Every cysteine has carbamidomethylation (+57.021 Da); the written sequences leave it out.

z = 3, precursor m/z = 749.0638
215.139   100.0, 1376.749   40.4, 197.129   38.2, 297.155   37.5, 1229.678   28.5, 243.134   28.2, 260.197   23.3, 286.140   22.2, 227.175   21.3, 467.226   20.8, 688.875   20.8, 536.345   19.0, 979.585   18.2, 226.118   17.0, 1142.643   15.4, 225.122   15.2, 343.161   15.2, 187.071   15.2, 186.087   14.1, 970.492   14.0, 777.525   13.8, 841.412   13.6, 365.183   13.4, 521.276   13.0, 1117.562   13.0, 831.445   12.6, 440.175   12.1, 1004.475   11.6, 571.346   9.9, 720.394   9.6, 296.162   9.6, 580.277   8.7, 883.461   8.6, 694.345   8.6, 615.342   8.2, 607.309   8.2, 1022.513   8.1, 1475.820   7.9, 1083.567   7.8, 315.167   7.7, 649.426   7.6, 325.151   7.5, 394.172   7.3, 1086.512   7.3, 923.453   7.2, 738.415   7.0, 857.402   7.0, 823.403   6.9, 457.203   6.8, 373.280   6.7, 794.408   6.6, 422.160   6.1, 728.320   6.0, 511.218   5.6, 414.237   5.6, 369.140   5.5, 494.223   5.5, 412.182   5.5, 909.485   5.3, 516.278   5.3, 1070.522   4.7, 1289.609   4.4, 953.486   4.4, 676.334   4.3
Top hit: ELANGVDAVFSYSDKIYIIK, probability 99%
PTMs: none | Molecular formula: C104H161N23O32 | Theoretical neutral mass: 2244.1678 Da | Precursor mass error: +0.8 ppm | Share of listed intensity explained: 58% | Protein: Hemopexin (hpxb, A0A1S3MVQ2) | Position in protein: 297-316 | Species: Salmo salar | Measured neutral mass: 2244.170 Da | Residues whose order the peaks leave open: E1-L2, A3-N4, G5-V6, D7-A8, S13-D14, I19-K20
Explained peaks:
  215.139 a2
  1376.749 y11
  1229.678 y10
  243.134 b2
  260.197 y2
  286.140 internal-VDA
  227.175 internal-II
  467.226 b5-H2O
  688.875 y11^2+
  536.345 y4
  979.585 y8
  1142.643 y9
  225.122 b2-H2O
  343.161 internal-GVDA
  187.071 internal-DA
  186.087 internal-AN
  777.525 y6
  831.445 y14^2+
  296.162 b3-H2O
  615.342 y10^2+
  1475.820 y12
  649.426 y5
  1086.512 b11-NH3
  738.415 y12^2+
  373.280 y3
  494.223 internal-YSDK
  909.485 y16^2+

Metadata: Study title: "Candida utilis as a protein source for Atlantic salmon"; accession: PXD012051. Taxon: Salmo salar. Experimental condition: material: blood plasma. Digestion was done with trypsin. Data acquired on Q Exactive.